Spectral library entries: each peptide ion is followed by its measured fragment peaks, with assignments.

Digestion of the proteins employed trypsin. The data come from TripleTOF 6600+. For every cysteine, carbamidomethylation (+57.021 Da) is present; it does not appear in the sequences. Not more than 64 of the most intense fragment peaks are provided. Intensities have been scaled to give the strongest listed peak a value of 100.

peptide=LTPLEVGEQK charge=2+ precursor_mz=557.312
147.116	1	?
171.114	1	?
183.149	1	?
185.124	1	?
187.109	1	?
187.144	6	a2
202.055	1	?
211.142	3	?
215.136	11	b2
216.135	1	?
233.040	2	?
251.159	1	?
275.173	2	y2
288.205	1	?
293.061	3	?
331.126	1	?
340.193	1	?
425.763	1	?
439.259	2	PLEV internal
441.168	1	?
461.234	3	y4
505.291	1	?
536.303	1	b5-H2O
560.309	3	y5
654.389	1	?
667.818	1	?
668.081	1	?
689.352	10	y6
690.330	1	?
716.389	1	?
743.405	3	?
753.416	1	?
761.436	12	?
802.430	5	y7
833.484	1	?
899.486	100	y8
913.440	3	?
1095.597	3	?
1113.583	6	?
Conf.: confident

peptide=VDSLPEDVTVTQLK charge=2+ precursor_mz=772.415
120.083	3	?
147.114	6	y1
171.114	3	?
173.126	5	?
185.052	3	?
199.184	6	?
201.122	5	SL internal
215.105	5	b2
260.195	6	y2
283.170	5	?
284.124	19	b3-H2O
302.134	30	b3
359.188	5	?
369.211	5	?
387.221	4	a4
397.208	18	b4-H2O
415.219	9	b4
461.145	5	?
489.307	5	y4
564.276	13	?
565.301	29	y10++
565.813	13	?
566.279	8	?
623.311	3	b6-H2O
679.381	3	?
689.419	14	y6
732.787	5	?
750.797	5	?
792.422	6	?
856.390	6	?
895.419	3	?
895.934	3	?
903.514	6	y8
966.437	2	?
1030.473	5	?
1032.584	6	?
1044.993	5	?
1111.596	6	y10-H2O
1118.594	3	?
1129.612	100	y10
1129.789	3	?
1142.645	3	?
1146.511	2	?
1146.563	2	?
1159.450	2	?
1159.536	2	?
1268.577	2	?
1268.637	2	?
1277.576	6	?
1496.646	1	?
1928.857	5	?
Conf.: confident